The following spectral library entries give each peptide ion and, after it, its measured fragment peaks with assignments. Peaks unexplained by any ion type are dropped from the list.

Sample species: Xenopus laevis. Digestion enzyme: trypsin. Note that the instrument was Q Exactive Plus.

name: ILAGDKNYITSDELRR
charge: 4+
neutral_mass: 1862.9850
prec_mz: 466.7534
Mz: [129.066, 136.075, 157.133, 175.119, 185.128, 197.128, 199.180, 215.139, 222.655, 225.122, 227.175, 243.132, 244.092, 244.129, 250.117, 278.112, 287.176, 438.729, 495.272, 522.932, 546.612, 573.348, 576.803, 625.317, 633.824, 697.875, 775.397, 783.895, 819.414, 859.429]
intensity: [17, 48, 19, 66, 12, 92, 96, 77, 16, 12, 31, 13, 11, 12, 16, 12, 38, 39, 44, 30, 73, 13, 68, 15, 100, 43, 15, 35, 17, 20]
assignment: ["int. AG", "immonium Y", "int. LA-CO", "y1", "int. LA", "int. IT-H2O", "a2", "int. IT", "y3^2", "int. EL-H2O", "b2", "int. EL", "int. AGD", "int. DK", "int. NY-CO", "int. NY", "y4^2", "y7^2", "y8^2", "y13^3", "y14^3", "y4", "y9^2", "y10-NH3^2", "y10^2", "y11^2", "y6", "y13^2", "y14^2", "y7-NH3"]
Probability correct: 99%